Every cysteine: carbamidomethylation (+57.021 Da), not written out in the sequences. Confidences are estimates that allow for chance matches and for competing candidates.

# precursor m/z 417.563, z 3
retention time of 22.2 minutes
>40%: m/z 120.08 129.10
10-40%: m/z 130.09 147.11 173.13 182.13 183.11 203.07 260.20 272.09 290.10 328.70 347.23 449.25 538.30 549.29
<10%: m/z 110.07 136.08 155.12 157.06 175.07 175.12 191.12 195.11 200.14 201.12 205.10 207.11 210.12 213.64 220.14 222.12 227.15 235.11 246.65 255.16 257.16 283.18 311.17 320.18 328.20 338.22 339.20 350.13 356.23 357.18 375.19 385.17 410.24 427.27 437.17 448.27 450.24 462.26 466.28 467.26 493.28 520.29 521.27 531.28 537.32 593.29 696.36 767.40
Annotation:
147.11  y1 +K
260.20  y2 +I
347.23  y3 +S
462.26  y4 +D
549.29  y5 +S
696.36  y6 +F
767.40  y7 +A
356.23  b3 +QVK
129.10  y1-H2O
130.09  y1-NH3
531.28  y5-H2O
210.12  b2-H2O
338.22  b3-H2O
339.20  b3-NH3
466.28  b4-H2O
467.26  b4-NH3
537.32  b5-H2O
538.30  b5-NH3
200.14  a2
173.13  int SI-CO
175.07  int SD-CO
183.11  int SI-H2O
201.12  int SI
203.07  int SD
207.11  int FS-CO
235.11  int FS
257.16  int KQ
272.09  int SDS-H2O
290.10  int SDS
328.20  int KQA
350.13  int FSD
427.27  int VKQA
437.17  int FSDS
120.08  imm F
Peptide: QVKQAFSDSIK
Certainty: 0.99
Chemical formula: C55H91N15O18
Calculated mass: 1249.6667 Da
Intensity explained: 75%
Bonds covered: 8 of 10
Neutral mass: 1249.667 Da

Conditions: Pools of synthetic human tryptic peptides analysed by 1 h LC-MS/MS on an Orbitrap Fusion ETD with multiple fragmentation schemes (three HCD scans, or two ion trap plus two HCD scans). Fragmentation was carried out by HCD. No biological sample was used; the peptides were synthesised.